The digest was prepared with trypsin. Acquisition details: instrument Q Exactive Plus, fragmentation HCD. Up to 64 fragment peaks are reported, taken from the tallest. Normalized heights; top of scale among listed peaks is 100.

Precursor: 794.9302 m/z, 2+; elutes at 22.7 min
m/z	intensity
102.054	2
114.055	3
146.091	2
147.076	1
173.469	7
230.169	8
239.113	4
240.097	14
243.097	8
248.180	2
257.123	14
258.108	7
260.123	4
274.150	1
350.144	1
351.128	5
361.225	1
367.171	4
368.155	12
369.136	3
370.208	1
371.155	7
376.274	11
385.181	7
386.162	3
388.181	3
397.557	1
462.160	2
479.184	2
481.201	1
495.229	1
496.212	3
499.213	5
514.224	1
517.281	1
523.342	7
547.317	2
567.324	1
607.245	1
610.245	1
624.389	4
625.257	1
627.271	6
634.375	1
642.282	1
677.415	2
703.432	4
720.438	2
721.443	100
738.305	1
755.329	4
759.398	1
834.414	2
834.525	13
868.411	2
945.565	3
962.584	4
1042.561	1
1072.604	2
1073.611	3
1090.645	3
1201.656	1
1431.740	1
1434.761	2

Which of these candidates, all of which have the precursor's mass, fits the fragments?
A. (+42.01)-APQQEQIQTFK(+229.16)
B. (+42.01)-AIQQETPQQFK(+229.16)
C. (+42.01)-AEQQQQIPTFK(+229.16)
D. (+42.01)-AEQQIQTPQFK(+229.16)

(C)

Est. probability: 0.99
Marked peaks: y1 (376.274) | y2 (523.342) | y3 (624.389) | y4 (721.443) | y5 (834.525) | y6 (962.584) | y7 (1090.645) | b1 (114.055) | b2 (243.097) | b3 (371.155) | b4 (499.213) | b5 (627.271) | b6 (755.329) | b7 (868.411) | y4-H2O (703.432) | y6-NH3 (945.565) | y7-NH3 (1073.611) | b4-H2O (481.201) | b5-NH3 (610.245) | b6-NH3 (738.305) | EQ-H2O internal (240.097) | QQ internal (257.123) | EQ internal (258.108) | EQQ-H2O internal (368.155) | QQI internal (370.208) | QQQ internal (385.181) | EQQ internal (386.162) | EQQQ internal (514.224) | imm. E (102.054) | cleaved tag (230.169)